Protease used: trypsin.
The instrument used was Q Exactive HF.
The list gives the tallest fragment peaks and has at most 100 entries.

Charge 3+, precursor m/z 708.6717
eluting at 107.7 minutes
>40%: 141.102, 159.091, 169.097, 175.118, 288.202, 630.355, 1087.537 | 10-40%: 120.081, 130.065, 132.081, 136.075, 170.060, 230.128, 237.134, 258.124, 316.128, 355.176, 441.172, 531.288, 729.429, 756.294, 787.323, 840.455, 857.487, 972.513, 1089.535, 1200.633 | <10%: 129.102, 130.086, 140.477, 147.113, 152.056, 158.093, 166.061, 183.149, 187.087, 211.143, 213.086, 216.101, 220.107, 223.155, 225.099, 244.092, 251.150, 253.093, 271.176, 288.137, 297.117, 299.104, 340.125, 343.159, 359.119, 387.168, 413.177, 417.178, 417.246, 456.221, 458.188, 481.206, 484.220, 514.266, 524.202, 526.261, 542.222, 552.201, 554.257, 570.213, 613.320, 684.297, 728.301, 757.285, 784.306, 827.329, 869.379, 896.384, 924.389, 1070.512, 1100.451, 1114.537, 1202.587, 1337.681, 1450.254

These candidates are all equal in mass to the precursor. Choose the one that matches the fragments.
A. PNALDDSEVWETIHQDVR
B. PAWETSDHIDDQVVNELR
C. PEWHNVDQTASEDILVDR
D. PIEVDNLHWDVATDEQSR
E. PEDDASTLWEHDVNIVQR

B
How many b and y ions does each candidate match? 1 for A, 16 for B, 3 for C, 2 for D and 1 for E.

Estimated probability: 0.99
Peak assignments:
- a2, 141.102
- y1-NH3, 158.093
- immonium W, 159.091
- b2, 169.097
- y1, 175.118
- internal-HI-CO, 223.155
- internal-DH-CO, 225.099
- internal-AW-CO, 230.128
- internal-DQ, 244.092
- internal-HI, 251.150
- internal-DH, 253.093
- internal-AW, 258.124
- y2-NH3, 271.176
- y2, 288.202
- internal-WE, 316.128
- internal-SDH, 340.125
- internal-DQV, 343.159
- b3, 355.176
- internal-DDQ, 359.119
- internal-AWE, 387.168
- internal-WET, 417.178
- y3, 417.246
- internal-TSDH, 441.172
- a4, 456.221
- internal-DDQV, 458.188
- internal-DHID, 481.206
- b4, 484.220
- y4-NH3, 514.266
- y4, 531.288
- y5-NH3, 613.320
- y5, 630.355
- y6, 729.429
- b7, 787.323
- y7-NH3, 840.455
- y7, 857.487
- a8, 896.384
- b8, 924.389
- y8, 972.513
- y9-NH3, 1070.512
- y9, 1087.537
- y10, 1200.633
- y11, 1337.681